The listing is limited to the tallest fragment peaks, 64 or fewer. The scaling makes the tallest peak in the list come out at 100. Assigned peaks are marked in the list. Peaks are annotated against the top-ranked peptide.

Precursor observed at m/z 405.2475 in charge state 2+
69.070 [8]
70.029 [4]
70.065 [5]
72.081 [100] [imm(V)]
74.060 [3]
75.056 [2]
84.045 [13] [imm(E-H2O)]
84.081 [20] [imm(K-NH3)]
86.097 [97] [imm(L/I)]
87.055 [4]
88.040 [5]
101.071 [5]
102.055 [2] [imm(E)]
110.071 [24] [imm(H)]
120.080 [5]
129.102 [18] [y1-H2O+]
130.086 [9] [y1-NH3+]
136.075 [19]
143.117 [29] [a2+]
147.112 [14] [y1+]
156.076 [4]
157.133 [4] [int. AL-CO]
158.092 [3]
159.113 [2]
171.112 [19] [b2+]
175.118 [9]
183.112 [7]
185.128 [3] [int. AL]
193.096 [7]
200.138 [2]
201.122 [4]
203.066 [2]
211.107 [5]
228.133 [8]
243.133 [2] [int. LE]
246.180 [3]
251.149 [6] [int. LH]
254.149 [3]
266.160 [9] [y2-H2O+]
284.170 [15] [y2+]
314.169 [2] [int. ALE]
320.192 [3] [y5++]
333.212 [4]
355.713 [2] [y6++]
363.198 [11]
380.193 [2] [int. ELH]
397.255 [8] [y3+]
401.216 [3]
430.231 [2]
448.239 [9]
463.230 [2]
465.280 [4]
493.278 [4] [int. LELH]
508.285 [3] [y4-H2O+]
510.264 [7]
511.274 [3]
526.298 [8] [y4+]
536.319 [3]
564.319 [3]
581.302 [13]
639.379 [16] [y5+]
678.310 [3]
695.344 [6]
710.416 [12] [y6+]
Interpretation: VALELHK
Probability correct: 99%
Mods: none
Formula: C37H64N10O10
Calculated mass: 808.4807 Da
Error: -0.3 ppm
Share of listed intensity explained: 70%
Bond coverage: 6 of 6
Measured neutral mass: 808.480 Da
Order not shown by the fragments: none

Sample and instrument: For digestion, trypsin was used.